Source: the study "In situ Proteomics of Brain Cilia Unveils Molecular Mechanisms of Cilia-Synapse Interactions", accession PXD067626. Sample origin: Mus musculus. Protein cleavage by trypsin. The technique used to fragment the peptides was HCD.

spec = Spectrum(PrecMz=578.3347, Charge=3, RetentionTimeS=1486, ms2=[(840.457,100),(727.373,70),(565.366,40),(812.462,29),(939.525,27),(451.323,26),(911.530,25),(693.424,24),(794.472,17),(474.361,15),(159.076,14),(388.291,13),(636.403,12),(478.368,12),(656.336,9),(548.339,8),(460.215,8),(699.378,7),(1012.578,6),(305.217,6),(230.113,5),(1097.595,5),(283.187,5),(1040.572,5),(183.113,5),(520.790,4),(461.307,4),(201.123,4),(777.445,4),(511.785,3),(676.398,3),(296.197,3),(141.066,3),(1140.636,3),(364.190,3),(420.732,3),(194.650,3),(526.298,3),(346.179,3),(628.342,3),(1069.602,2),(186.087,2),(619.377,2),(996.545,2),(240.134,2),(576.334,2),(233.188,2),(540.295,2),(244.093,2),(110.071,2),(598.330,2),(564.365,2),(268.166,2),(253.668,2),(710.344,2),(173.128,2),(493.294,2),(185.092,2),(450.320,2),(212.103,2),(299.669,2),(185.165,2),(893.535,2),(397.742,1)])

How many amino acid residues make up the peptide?
Number of residues: 14.

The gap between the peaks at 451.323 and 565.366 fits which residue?
Spacing 114.043 -> asparagine (N), residue mass 114.043.

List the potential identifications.
(ac)-SSSRPVALVTGANK(tmtpro) (prob. 0.99)

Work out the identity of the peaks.
141.066 internal TG-H2O, 159.076 internal TG, 173.128 internal VT-CO, 183.113 internal VT-H2O, 186.087 internal AN, 201.123 internal VT, 212.103 internal TGA-H2O, 230.113 internal TGA, 268.166 internal PVA, 283.187 y2 2+, 305.217 cleaved tag, 364.190 b7 2+, 397.742 y5 2+, 420.732 b8 2+, 451.323 y1, 460.215 b4, 511.785 b10-H2O 2+, 520.790 b10 2+, 540.295 b11-H2O 2+, 548.339 y2-NH3, 565.366 y2, 619.377 y3-NH3, 628.342 a6, 636.403 y3, 656.336 b6, 676.398 y4-NH3, 693.424 y4, 699.378 a7, 710.344 b7-NH3, 727.373 b7, 777.445 y5-NH3, 794.472 y5, 812.462 a8, 840.457 b8, 893.535 y6, 911.530 a9, 939.525 b9, 1012.578 a10, 1040.572 b10, 1069.602 a11, 1097.595 b11

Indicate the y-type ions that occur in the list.
y1, y2, y3, y4, y5 and y6.